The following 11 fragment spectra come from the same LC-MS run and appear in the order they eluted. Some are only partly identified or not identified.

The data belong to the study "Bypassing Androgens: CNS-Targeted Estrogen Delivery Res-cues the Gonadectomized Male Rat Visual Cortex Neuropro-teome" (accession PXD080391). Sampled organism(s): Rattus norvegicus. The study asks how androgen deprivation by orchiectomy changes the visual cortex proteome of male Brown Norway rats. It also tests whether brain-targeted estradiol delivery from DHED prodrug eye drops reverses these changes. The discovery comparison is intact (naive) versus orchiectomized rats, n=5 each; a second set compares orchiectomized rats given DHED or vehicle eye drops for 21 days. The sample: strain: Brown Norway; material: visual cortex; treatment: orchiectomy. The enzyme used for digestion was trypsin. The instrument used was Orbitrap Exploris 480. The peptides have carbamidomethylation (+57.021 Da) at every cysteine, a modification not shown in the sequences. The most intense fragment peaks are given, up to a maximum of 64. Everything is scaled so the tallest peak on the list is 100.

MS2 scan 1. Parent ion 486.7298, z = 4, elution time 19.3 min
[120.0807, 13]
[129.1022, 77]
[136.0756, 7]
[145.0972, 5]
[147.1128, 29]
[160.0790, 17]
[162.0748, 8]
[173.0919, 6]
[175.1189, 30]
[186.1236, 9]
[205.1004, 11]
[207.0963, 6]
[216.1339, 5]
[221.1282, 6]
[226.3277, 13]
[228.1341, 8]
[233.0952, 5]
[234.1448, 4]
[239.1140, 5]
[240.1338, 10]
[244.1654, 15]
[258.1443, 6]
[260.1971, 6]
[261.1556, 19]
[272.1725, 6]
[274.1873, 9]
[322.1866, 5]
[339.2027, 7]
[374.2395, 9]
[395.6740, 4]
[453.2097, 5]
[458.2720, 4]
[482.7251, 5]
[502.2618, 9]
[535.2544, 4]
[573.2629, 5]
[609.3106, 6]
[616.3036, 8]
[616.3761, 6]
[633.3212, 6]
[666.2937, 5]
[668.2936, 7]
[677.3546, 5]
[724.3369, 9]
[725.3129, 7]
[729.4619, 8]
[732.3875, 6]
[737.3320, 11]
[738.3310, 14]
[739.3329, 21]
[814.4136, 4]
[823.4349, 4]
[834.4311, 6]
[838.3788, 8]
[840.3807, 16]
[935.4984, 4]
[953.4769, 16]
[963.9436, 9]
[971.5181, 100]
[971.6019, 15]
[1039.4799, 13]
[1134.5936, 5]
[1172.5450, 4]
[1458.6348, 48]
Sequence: QRPQEEHSFEESERR [0.60]
Measured neutral mass: 1942.890 Da
Fragment assignments: 175.1189 = y(1); 120.0807 = immonium F; 1039.4799 = y(8); 453.2097 = b(7)^2

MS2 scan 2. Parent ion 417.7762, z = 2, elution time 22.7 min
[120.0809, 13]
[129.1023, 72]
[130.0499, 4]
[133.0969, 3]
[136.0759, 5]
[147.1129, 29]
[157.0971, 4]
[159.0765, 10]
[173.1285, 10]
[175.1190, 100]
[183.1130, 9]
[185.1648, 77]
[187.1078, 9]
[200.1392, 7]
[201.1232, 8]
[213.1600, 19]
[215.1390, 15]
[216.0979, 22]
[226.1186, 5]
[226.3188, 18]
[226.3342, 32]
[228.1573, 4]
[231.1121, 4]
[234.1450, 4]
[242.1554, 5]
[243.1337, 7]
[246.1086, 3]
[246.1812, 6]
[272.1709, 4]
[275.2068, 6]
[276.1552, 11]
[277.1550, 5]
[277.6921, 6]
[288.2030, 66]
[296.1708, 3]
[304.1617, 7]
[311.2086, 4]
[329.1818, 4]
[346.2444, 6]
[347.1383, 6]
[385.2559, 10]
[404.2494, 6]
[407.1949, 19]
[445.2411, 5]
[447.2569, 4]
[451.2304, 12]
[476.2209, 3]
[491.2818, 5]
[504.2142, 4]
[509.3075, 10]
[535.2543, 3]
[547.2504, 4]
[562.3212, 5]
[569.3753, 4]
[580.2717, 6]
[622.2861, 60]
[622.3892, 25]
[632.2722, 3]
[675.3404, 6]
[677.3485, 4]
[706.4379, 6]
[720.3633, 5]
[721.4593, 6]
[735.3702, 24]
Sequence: IVLYAKK [0.99]
Molecular formula: C41H71N9O9; Calculated mass: 833.5375 Da; Mass error: +0.4 ppm; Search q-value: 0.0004; Source protein: Clathrin heavy chain 1 (Cltc, P11442); Protein's organism: Rattus norvegicus; Measured neutral mass: 833.538 Da; Residues the ladder does not order: none
Fragment assignments: 185.1648 = a(2); 129.1023 = y(1)-H2O; 147.1129 = y(1); 622.3892 = y(5); 213.1600 = b(2); 509.3075 = y(4); 346.2444 = y(3); 275.2068 = y(2); 721.4593 = y(6); 136.0759 = immonium Y; 447.2569 = int VLYA
Likely interfering peptide: VLSQMEK [z=2] - 276.1552 = y(2); 407.1949 = y(3); 535.2543 = y(4); 622.2861 = y(5); 735.3702 = y(6)

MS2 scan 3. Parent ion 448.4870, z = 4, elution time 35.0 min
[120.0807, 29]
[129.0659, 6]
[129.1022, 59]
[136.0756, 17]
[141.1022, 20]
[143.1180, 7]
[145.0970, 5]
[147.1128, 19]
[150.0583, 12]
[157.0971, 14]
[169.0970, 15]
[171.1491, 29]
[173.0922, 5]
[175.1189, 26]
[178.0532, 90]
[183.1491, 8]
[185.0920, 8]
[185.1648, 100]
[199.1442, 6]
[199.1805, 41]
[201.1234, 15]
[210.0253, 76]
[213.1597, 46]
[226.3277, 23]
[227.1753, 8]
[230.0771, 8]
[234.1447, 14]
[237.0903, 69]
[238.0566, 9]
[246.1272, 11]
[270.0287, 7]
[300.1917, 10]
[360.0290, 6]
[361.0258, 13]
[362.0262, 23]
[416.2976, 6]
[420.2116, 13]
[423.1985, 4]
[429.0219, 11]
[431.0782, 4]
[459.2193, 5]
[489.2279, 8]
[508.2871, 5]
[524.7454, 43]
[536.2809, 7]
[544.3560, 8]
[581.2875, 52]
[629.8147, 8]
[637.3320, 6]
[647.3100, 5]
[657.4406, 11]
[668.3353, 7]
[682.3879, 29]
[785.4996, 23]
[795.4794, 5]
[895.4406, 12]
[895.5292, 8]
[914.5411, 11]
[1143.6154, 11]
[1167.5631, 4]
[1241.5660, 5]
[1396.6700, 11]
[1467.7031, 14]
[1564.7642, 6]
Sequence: IIPATQEEDRFKESK [0.90]
Molecular formula: C78H127N21O27; Calculated mass: 1789.9210 Da; Mass error: -1.2 ppm; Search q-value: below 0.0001; Source protein: MAGUK p55 subfamily member 3 (Mpp3, O88954); Protein's organism: Rattus norvegicus; Measured neutral mass: 1789.919 Da; Residues the ladder does not order: T5-Q6, E7-E13
Fragment assignments: 129.1022 = y(1)-H2O; 199.1805 = a(2); 120.0807 = immonium F; 147.1128 = y(1); 1467.7031 = y(12); 234.1447 = y(2); 1396.6700 = y(11); 227.1753 = b(2); 1564.7642 = y(13); 173.0922 = y(3)-H2O^2; 1167.5631 = y(9)
Likely interfering peptide: VVDNEGALQLKR [z=3] - 175.1189 = y(1); 199.1442 = b(2); 416.2976 = y(3); 544.3560 = y(4); 657.4406 = y(5); 785.4996 = y(7); 914.5411 = y(8); 1143.6154 = y(10)

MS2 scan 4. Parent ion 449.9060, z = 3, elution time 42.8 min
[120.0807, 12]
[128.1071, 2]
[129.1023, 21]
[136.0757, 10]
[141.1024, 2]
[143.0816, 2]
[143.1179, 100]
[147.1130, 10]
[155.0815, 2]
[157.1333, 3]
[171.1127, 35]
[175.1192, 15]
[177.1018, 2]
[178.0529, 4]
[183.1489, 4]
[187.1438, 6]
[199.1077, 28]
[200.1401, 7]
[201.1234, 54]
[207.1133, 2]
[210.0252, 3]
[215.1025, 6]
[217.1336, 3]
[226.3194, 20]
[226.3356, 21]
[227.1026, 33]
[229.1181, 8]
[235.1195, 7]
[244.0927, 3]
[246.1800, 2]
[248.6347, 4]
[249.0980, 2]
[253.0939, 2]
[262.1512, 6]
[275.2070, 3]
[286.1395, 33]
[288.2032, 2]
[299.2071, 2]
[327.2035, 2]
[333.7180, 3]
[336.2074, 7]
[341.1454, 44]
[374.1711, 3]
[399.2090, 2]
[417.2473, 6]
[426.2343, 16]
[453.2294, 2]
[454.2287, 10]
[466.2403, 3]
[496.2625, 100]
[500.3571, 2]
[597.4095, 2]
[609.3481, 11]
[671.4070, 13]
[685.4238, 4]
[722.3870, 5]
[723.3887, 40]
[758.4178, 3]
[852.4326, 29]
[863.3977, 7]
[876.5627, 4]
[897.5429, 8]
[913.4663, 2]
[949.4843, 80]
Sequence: AVDIPENIPHSR [0.99]
Molecular formula: C58H94N18O19; Calculated mass: 1346.6943 Da; Mass error: +1.4 ppm; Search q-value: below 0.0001; Measured neutral mass: 1346.696 Da; Residues the ladder does not order: A1-V2, I4-E6
Fragment assignments: 143.1179 = a(2); 496.2625 = y(4); 201.1234 = int DI-CO; 341.1454 = int PEN; 723.3887 = y(6); 171.1127 = b(2); 286.1395 = b(3); 227.1026 = int PE; 199.1077 = int PE-CO; 175.1192 = y(1); 609.3481 = y(5); 454.2287 = int IPEN; 229.1181 = int DI; 235.1195 = int PH; 262.1512 = y(2); 215.1025 = int VD; 248.6347 = y(4)^2; 466.2403 = y(8)-H2O^2; 244.0927 = int EN; 399.2090 = y(3)

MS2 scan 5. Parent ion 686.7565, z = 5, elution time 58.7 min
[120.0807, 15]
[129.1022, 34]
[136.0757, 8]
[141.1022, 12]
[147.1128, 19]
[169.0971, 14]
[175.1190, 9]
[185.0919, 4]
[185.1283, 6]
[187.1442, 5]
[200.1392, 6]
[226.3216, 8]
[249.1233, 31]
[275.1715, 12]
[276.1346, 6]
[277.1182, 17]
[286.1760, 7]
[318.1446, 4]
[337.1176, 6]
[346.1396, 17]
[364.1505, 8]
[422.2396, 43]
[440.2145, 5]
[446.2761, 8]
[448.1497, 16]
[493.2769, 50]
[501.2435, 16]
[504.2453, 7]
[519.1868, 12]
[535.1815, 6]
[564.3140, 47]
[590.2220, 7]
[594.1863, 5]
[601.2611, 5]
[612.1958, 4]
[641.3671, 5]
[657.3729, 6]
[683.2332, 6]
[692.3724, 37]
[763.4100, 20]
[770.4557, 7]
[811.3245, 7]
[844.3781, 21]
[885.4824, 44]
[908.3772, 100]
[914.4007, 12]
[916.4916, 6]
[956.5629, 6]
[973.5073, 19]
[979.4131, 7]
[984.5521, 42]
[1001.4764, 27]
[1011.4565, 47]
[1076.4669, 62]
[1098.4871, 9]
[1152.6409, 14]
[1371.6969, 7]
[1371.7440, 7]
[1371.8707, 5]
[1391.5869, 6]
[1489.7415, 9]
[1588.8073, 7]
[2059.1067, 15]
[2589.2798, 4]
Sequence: AKLEQALSPEVLELRNESGGHAVPAGSETHFR [0.60]
Measured neutral mass: 3428.746 Da
Fragment assignments: 1001.4764 = y(9); 501.2435 = y(9)^2; 120.0807 = immonium F; 175.1190 = y(1); 200.1392 = b(2); 641.3671 = b(6); 2589.2798 = y(24)
Likely interfering peptide: KGFIGPGIDVPAPDM[+15.9949]STGER [z=3] - 446.2761 = b(4); 657.3729 = b(7); 770.4557 = b(8); 811.3245 = y(7); 885.4824 = b(9); 908.3772 = y(8); 979.4131 = y(9); 984.5521 = b(10); 1076.4669 = y(10); 1152.6409 = b(12)

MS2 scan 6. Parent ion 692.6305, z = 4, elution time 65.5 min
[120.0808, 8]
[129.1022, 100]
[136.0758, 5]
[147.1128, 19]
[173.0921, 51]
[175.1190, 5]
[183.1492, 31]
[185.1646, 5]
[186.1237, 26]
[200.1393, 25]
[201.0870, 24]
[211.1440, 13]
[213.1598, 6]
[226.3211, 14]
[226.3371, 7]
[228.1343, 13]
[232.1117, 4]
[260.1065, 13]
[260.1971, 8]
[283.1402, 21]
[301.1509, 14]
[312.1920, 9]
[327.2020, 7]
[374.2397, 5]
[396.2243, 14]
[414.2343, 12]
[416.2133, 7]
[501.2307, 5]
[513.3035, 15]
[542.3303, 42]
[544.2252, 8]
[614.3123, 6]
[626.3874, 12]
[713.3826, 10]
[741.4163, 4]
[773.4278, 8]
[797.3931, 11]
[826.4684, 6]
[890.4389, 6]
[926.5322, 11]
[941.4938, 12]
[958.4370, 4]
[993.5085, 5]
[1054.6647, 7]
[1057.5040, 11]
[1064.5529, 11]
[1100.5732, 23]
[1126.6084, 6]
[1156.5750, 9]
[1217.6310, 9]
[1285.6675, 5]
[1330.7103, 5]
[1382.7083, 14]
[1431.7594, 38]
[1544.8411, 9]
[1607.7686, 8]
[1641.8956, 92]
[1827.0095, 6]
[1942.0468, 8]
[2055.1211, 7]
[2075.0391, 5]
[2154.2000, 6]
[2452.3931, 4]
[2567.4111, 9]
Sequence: EAATAVAVLLWAM[+15.9949]VARAGGAGAGAAAGVLR [0.50]
Measured neutral mass: 2766.493 Da
Fragment assignments: 173.0921 = a(2); 201.0870 = b(2); 713.3826 = b(8); 2567.4111 = y(28); 1942.0468 = y(21); 2055.1211 = y(22); 614.3123 = b(7); 2154.2000 = y(23); 826.4684 = b(9); 175.1190 = y(1)

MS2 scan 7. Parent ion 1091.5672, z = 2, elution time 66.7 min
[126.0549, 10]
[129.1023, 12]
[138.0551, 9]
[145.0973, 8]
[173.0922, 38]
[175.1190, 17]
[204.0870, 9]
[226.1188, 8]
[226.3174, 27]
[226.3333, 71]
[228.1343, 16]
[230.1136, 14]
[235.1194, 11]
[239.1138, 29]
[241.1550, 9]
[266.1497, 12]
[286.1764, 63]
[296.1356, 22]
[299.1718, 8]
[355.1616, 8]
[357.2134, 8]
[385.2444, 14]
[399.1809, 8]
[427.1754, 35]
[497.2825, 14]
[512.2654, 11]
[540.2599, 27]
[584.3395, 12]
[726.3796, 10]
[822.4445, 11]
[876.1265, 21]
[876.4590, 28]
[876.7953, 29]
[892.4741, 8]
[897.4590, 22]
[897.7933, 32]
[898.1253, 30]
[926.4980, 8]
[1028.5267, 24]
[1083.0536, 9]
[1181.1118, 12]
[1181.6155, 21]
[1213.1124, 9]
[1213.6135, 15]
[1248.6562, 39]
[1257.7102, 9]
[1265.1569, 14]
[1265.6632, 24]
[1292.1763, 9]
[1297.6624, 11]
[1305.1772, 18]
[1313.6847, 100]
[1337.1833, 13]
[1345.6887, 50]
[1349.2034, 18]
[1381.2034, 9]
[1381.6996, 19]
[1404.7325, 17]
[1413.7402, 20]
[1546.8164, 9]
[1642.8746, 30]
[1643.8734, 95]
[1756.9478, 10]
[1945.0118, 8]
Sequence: THGMLPGLQPYSHYVLNVR [0.90]
Molecular formula: C99H152N28O26S; Calculated mass: 2181.1153 Da; Mass error: +2.1 ppm; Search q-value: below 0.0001; Measured neutral mass: 2181.120 Da; Residues the ladder does not order: T1-H2, P6-V18
Fragment assignments: 427.1754 = b(4); 1642.8746 = y(14); 239.1138 = b(2); 540.2599 = b(5); 296.1356 = b(3); 175.1190 = y(1); 512.2654 = a(5); 1083.0536 = parent-NH3^2; 399.1809 = a(4)

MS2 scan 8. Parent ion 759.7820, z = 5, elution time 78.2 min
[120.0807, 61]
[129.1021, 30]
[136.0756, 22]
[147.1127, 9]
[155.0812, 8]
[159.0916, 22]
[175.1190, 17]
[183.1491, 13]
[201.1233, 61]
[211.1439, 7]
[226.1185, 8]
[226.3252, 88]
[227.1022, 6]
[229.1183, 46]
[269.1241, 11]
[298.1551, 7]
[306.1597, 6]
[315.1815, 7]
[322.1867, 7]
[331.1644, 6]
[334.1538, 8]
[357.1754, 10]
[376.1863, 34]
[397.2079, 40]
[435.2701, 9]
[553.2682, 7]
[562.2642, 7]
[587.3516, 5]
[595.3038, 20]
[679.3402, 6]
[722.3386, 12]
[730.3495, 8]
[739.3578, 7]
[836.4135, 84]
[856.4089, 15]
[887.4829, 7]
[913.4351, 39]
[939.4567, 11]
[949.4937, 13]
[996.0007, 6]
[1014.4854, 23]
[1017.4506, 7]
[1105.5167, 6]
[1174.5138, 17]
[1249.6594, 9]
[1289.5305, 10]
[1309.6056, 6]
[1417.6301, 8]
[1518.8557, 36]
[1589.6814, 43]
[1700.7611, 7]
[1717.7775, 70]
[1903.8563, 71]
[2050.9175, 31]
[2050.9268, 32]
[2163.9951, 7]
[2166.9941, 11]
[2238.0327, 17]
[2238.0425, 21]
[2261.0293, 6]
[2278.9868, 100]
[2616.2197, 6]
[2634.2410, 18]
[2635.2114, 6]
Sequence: QDLPKDCFIVYQGHHGDVGAPIADVILPGAAYTEK [0.90]
Molecular formula: C171H260N44O52S; Calculated mass: 3793.8774 Da; Mass error: -1.0 ppm; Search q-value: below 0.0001; Source protein: NADH-ubiquinone oxidoreductase 75 kDa subunit, mitochondrial (Ndufs1, Q66HF1); Protein's organism: Rattus norvegicus; Measured neutral mass: 3793.874 Da; Residues the ladder does not order: Q1-L3, P4-G19, P21-D24, V25-I26, G29-A30, A31-E34
Fragment assignments: 836.4135 = y(8); 120.0807 = immonium F; 397.2079 = int PIAD; 129.1021 = y(1)-H2O; 136.0756 = immonium Y; 2238.0425 = b(20); 2634.2410 = b(24); 949.4937 = y(9); 722.3386 = y(7)-NH3; 2166.9941 = b(19); 357.1754 = b(3); 147.1127 = y(1); 226.1185 = int GAP; 739.3578 = y(7); 679.3402 = b(6)-H2O; 306.1597 = y(5)^2; 2616.2197 = b(24)-H2O
Likely interfering peptide: DLFWKGDKDCTGNFCLFR [z=3] - 175.1190 = y(1); 229.1183 = b(2); 322.1867 = y(2); 376.1863 = b(3); 435.2701 = y(3); 562.2642 = b(4); 595.3038 = y(4); 856.4089 = y(6); 913.4351 = y(7); 1014.4854 = y(8); 1174.5138 = y(9); 1289.5305 = y(10); 1417.6301 = y(11); 1589.6814 = y(13); 1717.7775 = y(14); 1903.8563 = y(15); 2050.9268 = y(16); 2163.9951 = y(17)

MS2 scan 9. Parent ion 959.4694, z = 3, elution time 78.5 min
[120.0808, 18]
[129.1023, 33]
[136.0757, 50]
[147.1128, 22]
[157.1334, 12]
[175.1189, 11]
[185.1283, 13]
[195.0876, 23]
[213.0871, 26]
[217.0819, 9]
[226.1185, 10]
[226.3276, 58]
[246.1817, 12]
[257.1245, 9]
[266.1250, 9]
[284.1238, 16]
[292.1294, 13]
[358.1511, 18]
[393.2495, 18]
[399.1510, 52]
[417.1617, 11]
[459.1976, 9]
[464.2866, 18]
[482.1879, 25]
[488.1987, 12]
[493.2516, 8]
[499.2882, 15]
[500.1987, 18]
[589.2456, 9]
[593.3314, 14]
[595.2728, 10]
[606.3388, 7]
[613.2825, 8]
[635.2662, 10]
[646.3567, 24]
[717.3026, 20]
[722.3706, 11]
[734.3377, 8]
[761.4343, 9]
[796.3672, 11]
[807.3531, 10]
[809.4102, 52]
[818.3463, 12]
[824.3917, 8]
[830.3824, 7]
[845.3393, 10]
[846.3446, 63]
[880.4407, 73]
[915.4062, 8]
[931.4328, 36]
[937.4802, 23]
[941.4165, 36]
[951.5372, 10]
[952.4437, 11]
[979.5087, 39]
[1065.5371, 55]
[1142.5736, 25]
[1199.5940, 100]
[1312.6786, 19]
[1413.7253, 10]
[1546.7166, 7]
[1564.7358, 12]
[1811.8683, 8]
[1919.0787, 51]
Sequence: IADKAFYQQPDADTIGYVASEEAFVK [0.99]
Molecular formula: C131H194N30O43; Calculated mass: 2875.3916 Da; Mass error: -1.8 ppm; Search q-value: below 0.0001; Source protein: Clathrin light chain B (Cltb, P08082); Protein's organism: Rattus norvegicus; Measured neutral mass: 2875.386 Da; Residues the ladder does not order: I1-A2, D3-A5, Y7-Q8, P10-D13, A19-S20
Fragment assignments: 1199.5940 = y(11); 880.4407 = y(8); 1065.5371 = b(9); 399.1510 = int PDAD; 136.0757 = immonium Y; 979.5087 = y(9); 129.1023 = y(1)-H2O; 213.0871 = int PD; 1142.5736 = y(10); 646.3567 = b(6); 937.4802 = b(8); 147.1128 = y(1); 1312.6786 = y(12); 120.0808 = immonium F; 464.2866 = y(4); 393.2495 = y(3); 500.1987 = int PDADT; 284.1238 = int PDA; 499.2882 = b(5); 593.3314 = y(5); 185.1283 = b(2); 292.1294 = int YQ; 246.1817 = y(2); 157.1334 = a(2); 1564.7358 = b(14); 417.1617 = int ASEE; 722.3706 = y(6); 226.1185 = int QP; 1413.7253 = y(13); 217.0819 = int DT; 257.1245 = int QQ; 1811.8683 = y(17); 613.2825 = int PDADTI; 1546.7166 = b(14)-H2O

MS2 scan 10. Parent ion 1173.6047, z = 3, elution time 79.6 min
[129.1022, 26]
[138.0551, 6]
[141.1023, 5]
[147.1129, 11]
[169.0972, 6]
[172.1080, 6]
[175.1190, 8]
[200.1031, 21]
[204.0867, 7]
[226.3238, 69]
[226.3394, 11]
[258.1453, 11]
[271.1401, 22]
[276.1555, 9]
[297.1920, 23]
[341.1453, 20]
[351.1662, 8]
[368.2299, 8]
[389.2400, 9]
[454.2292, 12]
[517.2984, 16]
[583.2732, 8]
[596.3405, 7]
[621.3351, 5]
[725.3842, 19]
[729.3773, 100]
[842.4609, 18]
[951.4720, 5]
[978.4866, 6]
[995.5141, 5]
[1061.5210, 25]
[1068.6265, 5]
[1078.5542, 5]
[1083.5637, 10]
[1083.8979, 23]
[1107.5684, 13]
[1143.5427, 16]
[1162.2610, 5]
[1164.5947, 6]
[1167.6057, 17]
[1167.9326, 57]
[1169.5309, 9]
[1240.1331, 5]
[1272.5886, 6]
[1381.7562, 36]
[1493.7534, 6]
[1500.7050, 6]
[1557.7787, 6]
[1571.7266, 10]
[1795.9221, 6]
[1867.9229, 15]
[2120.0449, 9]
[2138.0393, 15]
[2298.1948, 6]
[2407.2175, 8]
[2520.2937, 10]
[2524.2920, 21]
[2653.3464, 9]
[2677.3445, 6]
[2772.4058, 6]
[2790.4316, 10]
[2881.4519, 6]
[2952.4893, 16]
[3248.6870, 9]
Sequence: QAAPAKADLEPESFRPNLSDPSELLLPDQIEK [0.90]
Molecular formula: C155H248N40O53; Calculated mass: 3517.7940 Da; Mass error: -0.5 ppm; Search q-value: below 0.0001; Source protein: Oxidation resistance protein 1 (Oxr1, Q4V8B0); Protein's organism: Rattus norvegicus; Measured neutral mass: 3517.792 Da; Residues the ladder does not order: Q1-A2, P4-K6, D8-L9, P11-E12, S13-D20, P21-E23, P27-D28
Fragment assignments: 729.3773 = y(6); 1167.9326 = parent-NH3^3; 1381.7562 = y(12); 129.1022 = y(1)-H2O; 1083.8979 = y(29)^3 iso1; 297.1920 = int PAK; 271.1401 = b(3); 200.1031 = b(2); 2524.2920 = y(22); 341.1453 = int PDQ; 842.4609 = y(7); 1167.6057 = parent-H2O^3; 2952.4893 = y(26); 517.2984 = y(4); 2138.0393 = b(20); 454.2292 = int LPDQ; 258.1453 = y(2)-H2O; 147.1129 = y(1); 2790.4316 = b(26); 1083.5637 = y(29)^3; 2120.0449 = b(20)-H2O; 276.1555 = y(2); 389.2400 = y(3); 3248.6870 = y(29); 2653.3464 = y(23); 368.2299 = int APAK; 583.2732 = int PDQIE; 351.1662 = b(4)-NH3; 596.3405 = int PAKADL; 172.1080 = a(2); 2677.3445 = b(25); 2881.4519 = y(25); 169.0972 = int AP; 978.4866 = b(10)-NH3; 2772.4058 = b(26)-H2O; 2298.1948 = y(20); 141.1023 = int AP-CO; 621.3351 = b(7)-NH3; 995.5141 = b(10); 1068.6265 = y(9)

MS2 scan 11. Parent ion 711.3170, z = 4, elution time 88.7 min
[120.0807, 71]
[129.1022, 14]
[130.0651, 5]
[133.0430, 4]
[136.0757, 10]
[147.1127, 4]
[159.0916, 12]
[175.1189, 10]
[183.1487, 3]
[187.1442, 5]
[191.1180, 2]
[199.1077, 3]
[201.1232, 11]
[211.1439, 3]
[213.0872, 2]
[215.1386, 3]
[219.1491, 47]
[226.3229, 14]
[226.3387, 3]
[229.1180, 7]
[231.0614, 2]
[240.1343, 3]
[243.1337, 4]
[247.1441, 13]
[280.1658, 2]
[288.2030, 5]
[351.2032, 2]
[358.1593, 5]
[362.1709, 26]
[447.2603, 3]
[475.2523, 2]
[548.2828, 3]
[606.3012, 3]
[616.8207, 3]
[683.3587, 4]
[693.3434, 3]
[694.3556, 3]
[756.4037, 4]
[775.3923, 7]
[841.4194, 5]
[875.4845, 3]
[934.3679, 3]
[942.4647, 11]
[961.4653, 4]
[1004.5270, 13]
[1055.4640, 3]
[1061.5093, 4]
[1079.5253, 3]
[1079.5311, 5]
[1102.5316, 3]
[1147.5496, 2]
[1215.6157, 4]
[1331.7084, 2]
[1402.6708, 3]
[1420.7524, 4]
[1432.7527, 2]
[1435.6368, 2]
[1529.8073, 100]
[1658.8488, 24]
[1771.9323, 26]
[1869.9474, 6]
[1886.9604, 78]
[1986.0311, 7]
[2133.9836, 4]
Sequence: AFFHGGDSDSTATIAGCWWGVMHGFK [0.90]
Molecular formula: C129H176N34O36S2; Calculated mass: 2841.2428 Da; Mass error: -1.4 ppm; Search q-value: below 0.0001; Source protein: ADP-ribosylhydrolase ARH1 (Adprh, Q02589); Protein's organism: Rattus norvegicus; Measured neutral mass: 2841.239 Da; Residues the ladder does not order: A1-D9, S10-I14, A15-C17, G20-H23, G24-F25
Fragment assignments: 120.0807 = immonium F; 129.1022 = y(1)-H2O; 159.0916 = immonium W; 775.3923 = y(7); 147.1127 = y(1); 133.0430 = immonium C(cam); 961.4653 = y(8); 934.3679 = b(9); 351.2032 = y(3); 1147.5496 = y(9); 191.1180 = a(2); 1435.6368 = y(12)